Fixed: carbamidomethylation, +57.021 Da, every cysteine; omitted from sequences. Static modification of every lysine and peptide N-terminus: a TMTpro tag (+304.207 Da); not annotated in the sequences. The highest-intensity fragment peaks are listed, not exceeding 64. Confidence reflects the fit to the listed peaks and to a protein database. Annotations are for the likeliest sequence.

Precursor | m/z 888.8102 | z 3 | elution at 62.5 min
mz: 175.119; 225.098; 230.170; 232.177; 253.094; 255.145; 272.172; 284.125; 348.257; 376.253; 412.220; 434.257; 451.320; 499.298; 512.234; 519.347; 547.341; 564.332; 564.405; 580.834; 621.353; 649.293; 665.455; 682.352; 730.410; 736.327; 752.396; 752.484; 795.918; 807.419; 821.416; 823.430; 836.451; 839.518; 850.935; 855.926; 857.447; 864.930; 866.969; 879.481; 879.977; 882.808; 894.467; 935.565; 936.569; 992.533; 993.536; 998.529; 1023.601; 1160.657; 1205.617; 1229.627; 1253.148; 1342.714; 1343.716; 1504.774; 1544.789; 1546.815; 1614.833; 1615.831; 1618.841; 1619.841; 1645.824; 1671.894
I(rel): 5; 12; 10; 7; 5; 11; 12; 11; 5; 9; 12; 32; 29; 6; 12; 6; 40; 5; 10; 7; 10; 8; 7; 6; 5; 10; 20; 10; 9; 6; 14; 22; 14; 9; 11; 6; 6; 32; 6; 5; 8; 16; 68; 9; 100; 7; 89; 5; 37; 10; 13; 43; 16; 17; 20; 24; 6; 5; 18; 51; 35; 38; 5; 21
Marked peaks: 451.320 (y1 +K), 564.405 (y2 +L), 665.455 (y3 +T), 752.484 (y4 +S), 839.518 (y5 +S), 936.569 (y6 +P), 1023.601 (y7 +S), 1160.657 (y8 +H), 580.834 (y8++), 730.410 (y11++ +ALD), 1671.894 (y13 +PD), 836.451 (y13++), 376.253 (b1 +A), 564.332 (b3 +ST), 621.353 (b4 +G), 752.396 (b5 +M), 823.430 (b6 +A), 894.467 (b7 +A), 993.536 (b8 +V), 1205.617 (b10 +PD), 1504.774 (b13 +ALD), 821.416 (b14++ +H), 864.930 (b15++ +S), 855.926 (b15-H2O++), 348.257 (a1), 882.808 (parent-H2O+++), 225.098 (internal-HS), 253.094 (internal-DH), 284.125 (internal-PDA), 512.234 (internal-PDALD), 649.293 (internal-PDALDH)
Putative IDs:
1. ASTGMAAVPDALDHSPSSTLK 99%
Mods: only the fixed ones; Calculated mass: 2663.4086 Da; Precursor error: +0.1 ppm; Bonds covered: 16 of 20; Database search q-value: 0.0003; Protein's organism: Mus musculus; Observed mass: 2663.409 Da; Termini: one end was not made by the enzyme; Order taken from the database: S2-T3, P9-D10, A11-D13

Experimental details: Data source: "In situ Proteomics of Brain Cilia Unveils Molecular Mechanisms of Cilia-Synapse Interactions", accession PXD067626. The specimen is from Mus musculus. Sample details: extract: streptavidin-enriched biotinylated proteins; fraction: fraction 6. The digestion used trypsin. Fragmentation method: HCD.